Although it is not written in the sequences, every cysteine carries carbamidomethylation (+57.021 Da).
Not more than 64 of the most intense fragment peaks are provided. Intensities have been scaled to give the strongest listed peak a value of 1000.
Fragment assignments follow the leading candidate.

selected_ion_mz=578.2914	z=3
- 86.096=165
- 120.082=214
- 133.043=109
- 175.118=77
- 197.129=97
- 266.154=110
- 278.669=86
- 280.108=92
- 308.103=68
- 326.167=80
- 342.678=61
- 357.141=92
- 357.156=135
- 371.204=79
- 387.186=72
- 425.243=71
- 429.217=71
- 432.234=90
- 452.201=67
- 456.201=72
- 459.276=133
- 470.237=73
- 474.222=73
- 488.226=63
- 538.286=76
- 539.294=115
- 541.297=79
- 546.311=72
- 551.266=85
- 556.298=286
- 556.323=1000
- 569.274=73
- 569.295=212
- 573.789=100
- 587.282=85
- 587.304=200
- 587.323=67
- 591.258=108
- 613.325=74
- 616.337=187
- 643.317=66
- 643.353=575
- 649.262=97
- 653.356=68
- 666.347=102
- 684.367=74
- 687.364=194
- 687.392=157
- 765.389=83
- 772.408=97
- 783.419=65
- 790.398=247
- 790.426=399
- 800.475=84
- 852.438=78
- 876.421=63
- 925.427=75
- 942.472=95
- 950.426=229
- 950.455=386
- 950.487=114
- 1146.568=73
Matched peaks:
* 175.118 = y1
* 459.276 = y4
* 556.323 = y5
* 278.669 = y5(2+)
* 643.353 = y6
* 790.426 = y7
* 950.455 = y8
* 1146.568 = y10
* 573.789 = y10(2+)
* 387.186 = b4
* 488.226 = b5
* 587.304 = b6
* 684.367 = b7
* 783.419 = b8
* 371.204 = y3-17
* 539.294 = y5-17
* 772.408 = y7-18
* 569.295 = b6-18
* 666.347 = b7-18
* 925.427 = b9-18
* 197.129 = internal VP
* 357.156 = internal PVC
* 591.258 = internal PVCFS
* 86.096 = imm(L/I)
* 120.082 = imm(F)
* 133.043 = imm(C(cam))
Best candidate: LGTDTVPVCFSPANVR
Estimated probability: 0.99
Competing matches: none
Modifications: only the fixed ones; Formula: C75H121N21O24S; Calculated mass: 1731.8614 Da; Matched intensity: 57%; From protein: Leucine-rich repeat-containing protein 15 (LRRC15, Q8TF66); Measured neutral mass: 1731.852 Da

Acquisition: The sample was sourced from Homo sapiens. Deep one-shot shotgun proteome profiling of an adult human dermal fibroblast cell line using a two-meter monolithic silica C18 capillary column without prefractionation. Triplicate measurements were merged to build a customised protein database for a project on iPS cells. Digestion: trypsin. MS instrument: TripleTOF 5600.